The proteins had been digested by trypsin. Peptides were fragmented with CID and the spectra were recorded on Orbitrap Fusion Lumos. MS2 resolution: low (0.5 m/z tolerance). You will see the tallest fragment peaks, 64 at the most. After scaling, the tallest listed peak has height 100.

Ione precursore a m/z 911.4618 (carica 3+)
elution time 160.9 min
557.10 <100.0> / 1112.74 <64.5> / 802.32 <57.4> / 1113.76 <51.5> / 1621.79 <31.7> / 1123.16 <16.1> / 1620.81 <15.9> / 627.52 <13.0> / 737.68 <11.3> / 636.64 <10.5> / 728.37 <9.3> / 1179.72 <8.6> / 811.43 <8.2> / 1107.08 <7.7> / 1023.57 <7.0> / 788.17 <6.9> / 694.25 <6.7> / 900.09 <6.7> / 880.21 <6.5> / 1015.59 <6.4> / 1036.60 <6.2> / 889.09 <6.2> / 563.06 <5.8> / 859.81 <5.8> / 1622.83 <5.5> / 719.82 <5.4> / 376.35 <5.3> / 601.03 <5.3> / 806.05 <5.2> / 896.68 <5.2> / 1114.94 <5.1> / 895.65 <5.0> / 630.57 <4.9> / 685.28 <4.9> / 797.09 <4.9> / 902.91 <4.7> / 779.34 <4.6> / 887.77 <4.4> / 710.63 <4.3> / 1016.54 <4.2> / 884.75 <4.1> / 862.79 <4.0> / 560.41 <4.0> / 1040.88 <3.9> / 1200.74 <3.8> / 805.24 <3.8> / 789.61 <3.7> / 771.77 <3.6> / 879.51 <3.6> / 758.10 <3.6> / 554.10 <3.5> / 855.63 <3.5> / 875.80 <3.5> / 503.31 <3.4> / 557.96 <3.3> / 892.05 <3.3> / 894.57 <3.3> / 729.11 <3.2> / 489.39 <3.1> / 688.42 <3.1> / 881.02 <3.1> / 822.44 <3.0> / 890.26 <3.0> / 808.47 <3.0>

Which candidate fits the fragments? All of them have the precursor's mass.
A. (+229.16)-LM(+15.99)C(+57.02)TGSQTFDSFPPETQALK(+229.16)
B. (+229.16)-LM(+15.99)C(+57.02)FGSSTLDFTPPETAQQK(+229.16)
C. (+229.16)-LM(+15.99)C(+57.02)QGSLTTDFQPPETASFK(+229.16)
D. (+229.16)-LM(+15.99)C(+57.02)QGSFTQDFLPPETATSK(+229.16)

Answer: A
Ion types: b and y; matched: 15 for A, 5 for B, 1 for C and 1 for D.

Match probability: 99%
Ion assignments: 376.35 y1+ | 489.39 y2+ | 560.41 y3+ | 688.42 y4+ | 789.61 y5+ | 1015.59 y7+ | 1112.74 y8+ | 557.10 y8++ | 630.57 y9++ | 805.24 y12++ | 855.63 y13++ | 808.47 b5+ | 895.65 b6+ | 1023.57 b7+ | 636.64 b9++ | 737.68 b11++ | 1620.81 b12+ | 627.52 b9-H2O++ | 728.37 b11-H2O++ | 802.32 b12-H2O++ | 1016.54 y7+ isotope | 1113.76 y8+ isotope